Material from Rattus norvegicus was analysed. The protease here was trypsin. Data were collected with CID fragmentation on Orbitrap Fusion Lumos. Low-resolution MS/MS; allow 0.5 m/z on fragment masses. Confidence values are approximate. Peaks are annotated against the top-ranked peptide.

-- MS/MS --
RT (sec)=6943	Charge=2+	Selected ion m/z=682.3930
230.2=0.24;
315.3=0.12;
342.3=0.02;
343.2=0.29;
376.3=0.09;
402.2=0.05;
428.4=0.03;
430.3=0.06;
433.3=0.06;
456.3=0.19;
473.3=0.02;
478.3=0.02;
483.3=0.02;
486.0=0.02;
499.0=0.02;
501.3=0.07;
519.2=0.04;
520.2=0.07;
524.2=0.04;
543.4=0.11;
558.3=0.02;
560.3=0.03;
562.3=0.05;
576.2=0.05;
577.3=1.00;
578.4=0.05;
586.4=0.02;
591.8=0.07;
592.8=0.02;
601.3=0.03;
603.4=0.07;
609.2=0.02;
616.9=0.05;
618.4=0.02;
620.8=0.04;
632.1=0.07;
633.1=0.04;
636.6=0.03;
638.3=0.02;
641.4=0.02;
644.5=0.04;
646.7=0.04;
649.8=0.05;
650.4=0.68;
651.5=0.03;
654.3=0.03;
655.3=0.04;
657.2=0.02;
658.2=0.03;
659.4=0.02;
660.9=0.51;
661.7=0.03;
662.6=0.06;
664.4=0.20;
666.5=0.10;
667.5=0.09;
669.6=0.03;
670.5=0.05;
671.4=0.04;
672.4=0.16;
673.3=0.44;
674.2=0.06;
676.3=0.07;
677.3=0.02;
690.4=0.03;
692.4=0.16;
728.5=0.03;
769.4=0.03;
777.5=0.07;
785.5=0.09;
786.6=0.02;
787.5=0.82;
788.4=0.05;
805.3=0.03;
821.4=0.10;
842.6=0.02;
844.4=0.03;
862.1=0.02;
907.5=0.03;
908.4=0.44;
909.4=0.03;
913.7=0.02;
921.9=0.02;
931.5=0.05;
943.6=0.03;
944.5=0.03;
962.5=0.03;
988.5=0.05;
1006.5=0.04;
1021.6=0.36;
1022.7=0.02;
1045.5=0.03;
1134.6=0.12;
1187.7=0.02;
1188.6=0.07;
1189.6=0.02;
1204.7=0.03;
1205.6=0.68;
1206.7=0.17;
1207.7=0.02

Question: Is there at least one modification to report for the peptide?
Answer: Yes, the peptide bears a TMT 6/10/11-plex tag on the N-terminus and a TMT 6/10/11-plex tag on K9.

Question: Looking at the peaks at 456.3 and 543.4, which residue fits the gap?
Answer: The gap equals 87.1 and corresponds to serine (S), which has a residue mass of 87.0.

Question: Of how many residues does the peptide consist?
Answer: The peptide is 9 residues long.

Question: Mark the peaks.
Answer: y1+ = 376.3, y2+ = 433.3, y4+ = 577.3, y5+ = 692.4, y6+ = 821.4, y7+ = 908.4, y8+ = 1021.6, b1+ = 343.2, b2+ = 456.3, b3+ = 543.4, b4+ = 672.4, b5+ = 787.5, b6+ = 844.4, b7+ = 931.5, b8+ = 988.5, y4-NH3+ = 560.3, b4-H2O+ = 654.3, b5-H2O+ = 769.4, a1+ = 315.3, a2+ = 428.4, precursor-H2O++ = 673.3, y4+ isotope = 578.4, b5+ isotope = 788.4, y7+ isotope = 909.4, y8+ isotope = 1022.7

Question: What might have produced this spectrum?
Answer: (tmt)-LLSEDGSGK(tmt) 99%

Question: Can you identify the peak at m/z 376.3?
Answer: The signal at m/z 376.3 corresponds to y1+, namely the last residue (K), charge 1+.